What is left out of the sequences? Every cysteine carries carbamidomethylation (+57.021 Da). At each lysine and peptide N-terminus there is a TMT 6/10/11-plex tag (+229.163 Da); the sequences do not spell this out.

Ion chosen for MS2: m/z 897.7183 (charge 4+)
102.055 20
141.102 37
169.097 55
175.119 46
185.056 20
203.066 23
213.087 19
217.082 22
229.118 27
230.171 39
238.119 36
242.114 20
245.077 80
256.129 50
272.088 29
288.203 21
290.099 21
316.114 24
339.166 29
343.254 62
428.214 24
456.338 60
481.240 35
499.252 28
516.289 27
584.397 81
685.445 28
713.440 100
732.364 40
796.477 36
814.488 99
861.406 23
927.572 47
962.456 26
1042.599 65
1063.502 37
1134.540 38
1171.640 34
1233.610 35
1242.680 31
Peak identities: 175.119 y1+ +R, 288.203 y2+ +I, 516.289 y4+ +NN, 732.364 y6+ +SE, 861.406 y7+ +E, 962.456 y8+ +T, 1063.502 y9+ +T, 1134.540 y10+ +A, 1233.610 y11+ +V, 343.254 b1+ +L, 456.338 b2+ +L, 584.397 b3+ +Q, 713.440 b4+ +E, 814.488 b5+ +T, 927.572 b6+ +I, 1042.599 b7+ +D, 1171.640 b8+ +E, 1242.680 b9+ +A, 796.477 b5-H2O+, 685.445 a4+, 141.102 internal PA-CO, 169.097 internal PA, 185.056 internal SD-H2O, 203.066 internal SD, 217.082 internal ES, 229.118 internal ID, 238.119 internal PAS-H2O, 245.077 internal DE, 256.129 internal PAS, 272.088 internal SDS-H2O, 290.099 internal SDS, 316.114 internal DEA, 428.214 internal PASTA, 499.252 internal PASTAA, 102.055 imm. E, 230.171 tag ion
Candidates, best first:
1. LLQETIDEALSDSLPASTAAVVATTESENNIR (high)
Mods: only the fixed ones | Formula: C149[13C]4H256N39[15N]O58 | Theoretical neutral mass: 3586.8417 Da | Error: +0.7 ppm | Share of listed intensity explained: 93% | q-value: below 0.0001 | Protein match: LD15904p (pzg, Q9VP57) | Protein's organism: Drosophila melanogaster | Observed mass: 3586.844 Da | Order taken from the database: L10-V21, S27-E28

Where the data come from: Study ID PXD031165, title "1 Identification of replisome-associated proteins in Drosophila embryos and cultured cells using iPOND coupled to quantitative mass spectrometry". The sample was prepared from Drosophila melanogaster. Recorded for this sample: material: whole embryos; time: 3-5 h after egg laying (post-MZT); extract: iPOND streptavidin pull-down of EdU-labelled nascent chromatin; multiplexed conditions: EdU pulse and thymidine chase replicates. The peptides come from proteins digested with trypsin. Fragmented by HCD.